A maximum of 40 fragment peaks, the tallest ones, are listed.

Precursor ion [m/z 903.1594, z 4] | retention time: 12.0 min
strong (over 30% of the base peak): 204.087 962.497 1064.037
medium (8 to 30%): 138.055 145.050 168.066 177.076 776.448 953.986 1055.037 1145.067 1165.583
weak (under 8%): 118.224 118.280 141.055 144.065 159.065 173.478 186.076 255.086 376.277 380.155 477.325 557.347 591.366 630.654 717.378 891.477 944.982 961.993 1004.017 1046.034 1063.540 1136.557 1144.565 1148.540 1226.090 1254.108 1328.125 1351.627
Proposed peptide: [+229.1629]-DVLC[+57.0215]NTTNGQNTK[+229.1629], glycosylated (about 1687 Da of glycan, composition uncertain)
Confidence: probable
Fragment assignments:
204.087,HexNAc oxonium
138.055,HexNAc fragment oxonium
168.066,HexNAc-2H2O oxonium
776.448,y5
186.076,HexNAc-H2O oxonium
591.366,y3
1063.540,Y1²⁺
557.347,b3
961.993,Y0²⁺
477.325,y2
376.277,y1
717.378,b4
144.065,HexNAc fragment oxonium
1136.557,Y1+Fuc²⁺

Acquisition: Sample from Chlamydomonas reinhardtii. Conditions of this sample: material: extracellular vesicles from culture medium. Digestion was done with trypsin. Run on Orbitrap Fusion, fragmented with HCD.